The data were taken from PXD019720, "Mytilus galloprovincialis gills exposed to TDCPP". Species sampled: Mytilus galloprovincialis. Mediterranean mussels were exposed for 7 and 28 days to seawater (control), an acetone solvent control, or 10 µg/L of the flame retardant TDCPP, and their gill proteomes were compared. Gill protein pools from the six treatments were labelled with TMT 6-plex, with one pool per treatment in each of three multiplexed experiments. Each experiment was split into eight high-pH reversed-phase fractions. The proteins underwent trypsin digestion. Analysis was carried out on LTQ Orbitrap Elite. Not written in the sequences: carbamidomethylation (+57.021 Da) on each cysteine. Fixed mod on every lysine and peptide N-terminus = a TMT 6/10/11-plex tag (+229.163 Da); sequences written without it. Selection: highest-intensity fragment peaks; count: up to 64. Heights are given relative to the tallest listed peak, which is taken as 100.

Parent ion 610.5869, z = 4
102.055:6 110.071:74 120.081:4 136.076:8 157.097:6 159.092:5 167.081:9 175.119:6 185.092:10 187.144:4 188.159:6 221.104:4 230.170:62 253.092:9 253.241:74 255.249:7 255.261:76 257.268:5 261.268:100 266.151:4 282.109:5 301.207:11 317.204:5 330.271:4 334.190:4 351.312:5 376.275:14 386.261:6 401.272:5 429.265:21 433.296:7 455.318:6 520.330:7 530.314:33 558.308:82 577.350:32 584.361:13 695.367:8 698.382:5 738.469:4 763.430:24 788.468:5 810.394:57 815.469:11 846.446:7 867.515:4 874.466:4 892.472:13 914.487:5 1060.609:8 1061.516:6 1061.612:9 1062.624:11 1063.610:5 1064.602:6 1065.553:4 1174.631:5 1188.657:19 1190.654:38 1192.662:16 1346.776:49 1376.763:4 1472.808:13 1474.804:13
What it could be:
* AQEHDPSVPKEWGSGK (prob. 99%)
Mods: only the fixed ones
Molecular formula: C100[13C]12H174N25[15N]3O32
Residues whose order the peaks leave open: P6-V8, P9-K10
Identified fragments:
m/z 102.06: imm(E)
m/z 110.07: imm(H)
m/z 157.10: int PS-CO
m/z 159.09: imm(W)
m/z 167.08: int PS-H2O
m/z 185.09: int PS
m/z 230.17: tag ion
m/z 253.09: int HD
m/z 301.21: b1+
m/z 376.28: y1+
m/z 401.27: a2+
m/z 429.27: b2+
m/z 433.30: y2+
m/z 455.32: int PK
m/z 520.33: y3+
m/z 530.31: a3+
m/z 558.31: b3+
m/z 577.35: y4+
m/z 584.36: int PKE
m/z 695.37: b4+
m/z 738.47: int PSVPK
m/z 763.43: y5+
m/z 810.39: b5+
m/z 815.47: y11++
m/z 867.52: int PSVPKE
m/z 874.47: y6-H2O+
m/z 892.47: y6+
m/z 914.49: int PKEWGS
m/z 1346.78: y8+